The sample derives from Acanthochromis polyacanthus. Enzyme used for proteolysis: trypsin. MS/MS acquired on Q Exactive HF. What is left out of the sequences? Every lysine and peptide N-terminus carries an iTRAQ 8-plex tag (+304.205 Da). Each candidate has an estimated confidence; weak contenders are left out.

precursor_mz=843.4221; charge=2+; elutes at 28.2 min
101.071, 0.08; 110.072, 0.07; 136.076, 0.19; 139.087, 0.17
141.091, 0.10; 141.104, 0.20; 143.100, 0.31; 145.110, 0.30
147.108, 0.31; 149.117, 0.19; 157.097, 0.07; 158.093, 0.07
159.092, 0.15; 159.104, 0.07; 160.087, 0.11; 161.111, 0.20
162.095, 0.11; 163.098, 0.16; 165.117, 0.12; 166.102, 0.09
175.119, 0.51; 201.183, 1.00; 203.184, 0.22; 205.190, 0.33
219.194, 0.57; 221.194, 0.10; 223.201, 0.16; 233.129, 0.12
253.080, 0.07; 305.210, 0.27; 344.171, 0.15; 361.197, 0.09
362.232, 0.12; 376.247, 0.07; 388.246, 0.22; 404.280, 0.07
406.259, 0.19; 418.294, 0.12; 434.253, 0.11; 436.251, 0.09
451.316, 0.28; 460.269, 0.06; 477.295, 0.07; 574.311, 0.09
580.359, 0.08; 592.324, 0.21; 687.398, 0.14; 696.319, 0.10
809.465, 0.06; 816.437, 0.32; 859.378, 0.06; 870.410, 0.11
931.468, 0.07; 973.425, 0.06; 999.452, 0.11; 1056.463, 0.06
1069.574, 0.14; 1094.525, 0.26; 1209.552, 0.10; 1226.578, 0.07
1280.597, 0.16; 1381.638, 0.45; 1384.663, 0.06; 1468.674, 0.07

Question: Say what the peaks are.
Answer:
y1 +R	175.12
y2 +W	361.20
y3 +V	460.27
y4 +N	574.31
y5 +L	687.40
y6 +E	816.44
y7 +D	931.47
y8 +Y	1094.53
y9 +D	1209.55
y10 +A	1280.60
b1 +T	406.26
b2 +A	477.30
b3 +D	592.32
b5 +YD	870.41
b6 +E	999.45
b8 +LN	1226.58
y1-NH3	158.09
y2-NH3	344.17
imm(Y)	136.08
imm(W)	159.09
intact tag	305.21

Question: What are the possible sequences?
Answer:
  TADYDELNVWR (99%)

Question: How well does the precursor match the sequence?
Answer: The theoretical m/z is 843.4255, which gives an error of -4.0 ppm.

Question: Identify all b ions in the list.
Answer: b1, b2, b3, b5, b6 and b8.

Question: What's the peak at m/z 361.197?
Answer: That's y2 at m/z 361.197, in other words the last 2 residues (WR), charge 1+.